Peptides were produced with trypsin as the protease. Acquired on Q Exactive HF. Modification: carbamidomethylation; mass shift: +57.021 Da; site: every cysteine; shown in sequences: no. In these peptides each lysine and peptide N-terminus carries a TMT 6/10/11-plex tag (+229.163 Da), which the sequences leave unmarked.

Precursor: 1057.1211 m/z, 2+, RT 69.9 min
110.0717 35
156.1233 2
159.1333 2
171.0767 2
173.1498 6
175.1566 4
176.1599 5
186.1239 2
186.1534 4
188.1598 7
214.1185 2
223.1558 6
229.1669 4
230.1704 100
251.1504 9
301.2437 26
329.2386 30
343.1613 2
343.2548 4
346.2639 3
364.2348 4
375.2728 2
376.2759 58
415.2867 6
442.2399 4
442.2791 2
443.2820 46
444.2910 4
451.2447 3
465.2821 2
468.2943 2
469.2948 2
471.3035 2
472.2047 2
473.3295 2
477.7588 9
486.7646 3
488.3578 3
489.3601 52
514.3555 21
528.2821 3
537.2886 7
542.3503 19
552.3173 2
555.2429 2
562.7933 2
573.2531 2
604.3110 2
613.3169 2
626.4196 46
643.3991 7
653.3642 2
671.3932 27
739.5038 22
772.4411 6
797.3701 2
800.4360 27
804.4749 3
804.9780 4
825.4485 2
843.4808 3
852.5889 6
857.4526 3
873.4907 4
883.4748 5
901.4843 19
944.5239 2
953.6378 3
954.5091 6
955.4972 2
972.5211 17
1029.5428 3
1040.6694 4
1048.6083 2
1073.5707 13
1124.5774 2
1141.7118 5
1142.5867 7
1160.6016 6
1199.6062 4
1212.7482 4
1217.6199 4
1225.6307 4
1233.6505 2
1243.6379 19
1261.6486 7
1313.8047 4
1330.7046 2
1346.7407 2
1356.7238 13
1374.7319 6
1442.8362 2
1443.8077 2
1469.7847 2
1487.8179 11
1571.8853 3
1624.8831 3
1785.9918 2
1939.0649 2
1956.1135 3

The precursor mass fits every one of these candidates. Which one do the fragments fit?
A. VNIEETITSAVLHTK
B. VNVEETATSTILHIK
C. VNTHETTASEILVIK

The answer is B. Matching the b and y ions to the spectrum gives 3 for A, 25 for B and 5 for C.

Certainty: 99%
Fragment matches: y(1) 376.2759 | y(2) 489.3601 | y(3) 626.4196 | y(4) 739.5038 | y(5) 852.5889 | y(6) 953.6378 | y(7) 1040.6694 | y(8) 1141.7118 | y(9) 1212.7482 | y(10) 1313.8047 | y(11) 1442.8362 | y(12) 1571.8853 | b(1) 329.2386 | b(2) 443.2820 | b(3) 542.3503 | b(4) 671.3932 | b(5) 800.4360 | b(6) 901.4843 | b(7) 972.5211 | b(8) 1073.5707 | b(9) 1160.6016 | b(10) 1261.6486 | b(11) 1374.7319 | b(12) 1487.8179 | b(13) 1624.8831 | b(6)-H2O 883.4748 | b(7)-H2O 954.5091 | b(7)-NH3 955.4972 | b(9)-H2O 1142.5867 | b(10)-H2O 1243.6379 | b(11)-H2O 1356.7238 | a(1) 301.2437 | a(2) 415.2867 | a(3) 514.3555 | a(4) 643.3991 | a(5) 772.4411 | a(6) 873.4907 | a(7) 944.5239 | a(10) 1233.6505 | a(11) 1346.7407 | parent-NH3++ 1048.6083 | NV-CO internal 186.1239 | NV internal 214.1185 | LH-CO internal 223.1558 | LH internal 251.1504 | NVE internal 343.1613 | ILH internal 364.2348 | TILH internal 465.2821 | NVEE internal 472.2047 | imm H 110.0717 | intact tag 230.1704